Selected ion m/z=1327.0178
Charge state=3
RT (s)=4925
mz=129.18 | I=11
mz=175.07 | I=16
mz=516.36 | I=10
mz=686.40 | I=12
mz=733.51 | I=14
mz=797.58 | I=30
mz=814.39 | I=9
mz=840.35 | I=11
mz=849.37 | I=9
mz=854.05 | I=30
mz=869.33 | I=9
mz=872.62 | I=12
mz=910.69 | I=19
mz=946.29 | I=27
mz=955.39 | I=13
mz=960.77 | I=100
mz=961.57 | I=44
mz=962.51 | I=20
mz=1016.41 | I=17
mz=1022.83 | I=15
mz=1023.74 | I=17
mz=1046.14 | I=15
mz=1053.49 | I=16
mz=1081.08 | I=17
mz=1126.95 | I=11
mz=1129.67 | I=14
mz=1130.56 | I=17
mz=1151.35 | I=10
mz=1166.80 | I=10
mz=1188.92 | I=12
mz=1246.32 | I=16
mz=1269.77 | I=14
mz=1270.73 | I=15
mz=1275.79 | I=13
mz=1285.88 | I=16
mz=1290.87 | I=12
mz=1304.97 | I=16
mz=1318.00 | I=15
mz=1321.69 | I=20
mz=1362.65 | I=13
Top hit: SSAVEHDGRIQIGDQIIAVDGTNLQGFTNQQAVEVLR (confidence 0.90)
Modified residues: none; Formula: C169H276N52O59; Precursor mass error: +3.0 ppm; Cleavages seen: 9 of 36; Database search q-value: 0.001; Protein match: Multiple PDZ domain protein (Mpdz, Q8VBX6); Species: Mus musculus; Measured neutral mass: 3978.032 Da; Residues the ladder does not order: S1-D14, Q15-I16, V19-D20, G21-N23, L24-Q30, A32-V33, E34-R37
Annotated peaks: 175.07 = y1 or b2, 516.36 = y4, 686.40 = y6, 733.51 = b14++, 797.58 = b15++ or y7-NH3, 814.39 = y7, 854.05 = b16++, 910.69 = b17++, 946.29 = b18++, 1053.49 = b20++, 1188.92 = b23++, 1275.79 = b12-H2O

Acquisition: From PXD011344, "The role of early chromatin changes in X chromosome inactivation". The sample was prepared from Mus musculus. Conditions of this sample: strain: TX1072 female embryonic stem cell line or derived clone; material: embryonic stem cell nuclear extract; extract: anti-FLAG immunoprecipitation, on-bead digest. Proteolysis: trypsin. The mass spectrometer used was Orbitrap Fusion, with HCD as the fragmentation method. Fragments were measured at unit resolution, so match them within 0.5 m/z.